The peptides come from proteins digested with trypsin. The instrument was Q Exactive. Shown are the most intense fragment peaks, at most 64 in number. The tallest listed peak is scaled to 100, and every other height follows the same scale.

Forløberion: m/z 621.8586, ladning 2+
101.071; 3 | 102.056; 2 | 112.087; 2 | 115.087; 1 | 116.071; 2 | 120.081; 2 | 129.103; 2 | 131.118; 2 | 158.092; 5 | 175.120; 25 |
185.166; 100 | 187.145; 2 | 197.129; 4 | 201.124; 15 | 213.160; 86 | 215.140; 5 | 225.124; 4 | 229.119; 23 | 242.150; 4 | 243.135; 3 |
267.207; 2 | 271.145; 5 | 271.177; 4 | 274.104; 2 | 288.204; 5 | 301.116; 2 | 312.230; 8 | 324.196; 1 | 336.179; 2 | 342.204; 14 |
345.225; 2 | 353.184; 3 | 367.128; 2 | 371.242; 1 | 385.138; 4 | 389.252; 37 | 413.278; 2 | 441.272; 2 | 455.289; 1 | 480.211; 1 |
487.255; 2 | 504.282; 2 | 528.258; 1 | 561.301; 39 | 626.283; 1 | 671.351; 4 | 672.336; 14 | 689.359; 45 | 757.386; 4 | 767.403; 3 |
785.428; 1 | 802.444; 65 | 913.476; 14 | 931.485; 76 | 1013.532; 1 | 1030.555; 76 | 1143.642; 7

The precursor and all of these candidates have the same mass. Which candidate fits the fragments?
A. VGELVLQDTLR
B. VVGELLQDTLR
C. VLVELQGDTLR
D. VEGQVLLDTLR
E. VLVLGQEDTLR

The answer is C, VLVELQGDTLR. A count of matched b and y ions gives 5 for A, 5 for B, 13 for C, 6 for D and 9 for E.

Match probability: 0.99
Fragment ions:
mz,ion
101.071,immonium Q
102.056,immonium E
112.087,immonium R-NH3
158.092,y1-NH3
175.120,y1
185.166,a2
187.145,TL-CO internal
197.129,TL-H2O internal
201.124,VE-CO internal
213.160,b2
215.140,TL internal
225.124,EL-H2O internal
229.119,VE internal
242.150,LQ internal
243.135,EL internal
271.177,y2-NH3
274.104,GDT internal
288.204,y2
301.116,QGD internal
312.230,b3
336.179,y6-H2O++
342.204,LVE internal
371.242,y3-H2O
389.252,y3
413.278,a4
441.272,b4
455.289,LVEL internal
487.255,y4-NH3
504.282,y4
561.301,y5
671.351,y6-H2O
672.336,y6-NH3
689.359,y6
802.444,y7
913.476,y8-H2O
931.485,y8
1013.532,y9-NH3
1030.555,y9
1143.642,y10